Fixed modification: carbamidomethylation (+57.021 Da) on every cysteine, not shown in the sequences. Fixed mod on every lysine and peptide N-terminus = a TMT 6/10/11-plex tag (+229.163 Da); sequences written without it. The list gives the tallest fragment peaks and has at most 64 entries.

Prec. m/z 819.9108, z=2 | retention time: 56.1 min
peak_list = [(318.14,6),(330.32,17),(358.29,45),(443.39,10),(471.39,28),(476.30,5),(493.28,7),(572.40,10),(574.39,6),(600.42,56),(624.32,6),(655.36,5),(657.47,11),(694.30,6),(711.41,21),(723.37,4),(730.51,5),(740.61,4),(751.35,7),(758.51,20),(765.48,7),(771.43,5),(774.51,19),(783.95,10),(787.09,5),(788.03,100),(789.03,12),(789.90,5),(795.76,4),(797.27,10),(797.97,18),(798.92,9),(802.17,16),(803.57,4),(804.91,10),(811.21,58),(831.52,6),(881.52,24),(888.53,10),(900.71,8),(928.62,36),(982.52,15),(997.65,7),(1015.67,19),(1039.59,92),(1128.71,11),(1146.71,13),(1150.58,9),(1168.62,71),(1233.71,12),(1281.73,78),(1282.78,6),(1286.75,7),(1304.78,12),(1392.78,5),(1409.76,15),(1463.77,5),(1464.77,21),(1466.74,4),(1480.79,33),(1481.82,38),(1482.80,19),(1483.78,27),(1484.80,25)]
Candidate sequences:
  QIEGTGISMSACR (99%)
Formula: C63[13C]4H116N19[15N]O23S2
Calculated mass: 1637.8068 Da
Intensity explained: 63%
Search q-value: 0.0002
Observed mass: 1637.807 Da
Residues the ladder does not order: G6-I7
Assignments:
m/z 318.14: y2-NH3
m/z 330.32: a1
m/z 358.29: b1
m/z 443.39: a2
m/z 471.39: b2
m/z 476.30: y4-NH3
m/z 493.28: y4
m/z 572.40: a3
m/z 600.42: b3
m/z 624.32: y5
m/z 657.47: b4
m/z 694.30: y6-NH3
m/z 711.41: y6
m/z 730.51: a5
m/z 740.61: b5-H2O
m/z 758.51: b5
m/z 811.21: p-H2O²⁺
m/z 881.52: y8
m/z 900.71: a7
m/z 928.62: b7
m/z 982.52: y9
m/z 997.65: b8-H2O
m/z 1015.67: b8
m/z 1039.59: y10
m/z 1128.71: b9-H2O
m/z 1146.71: b9
m/z 1150.58: y11-H2O
m/z 1168.62: y11
m/z 1233.71: b10
m/z 1281.73: y12
m/z 1282.78: y12+i
m/z 1286.75: b11-H2O
m/z 1304.78: b11
m/z 1464.77: b12

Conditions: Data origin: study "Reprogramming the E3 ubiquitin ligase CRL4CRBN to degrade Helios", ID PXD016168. Sampled organism(s): Homo sapiens. Sample details: run type: fraction series; strain: Jurkat; material: cells; health: T-cell acute lymphoblastic leukemia cell line; time: 4 hours; tmt channels: vehicle (DMSO) x3, ALV1 1 µM, ALV2 1 µM; fraction: 18. Digest: trypsin. Mass spectrometer Orbitrap Fusion Lumos, fragmentation CID. Fragment tolerance: 0.5 m/z.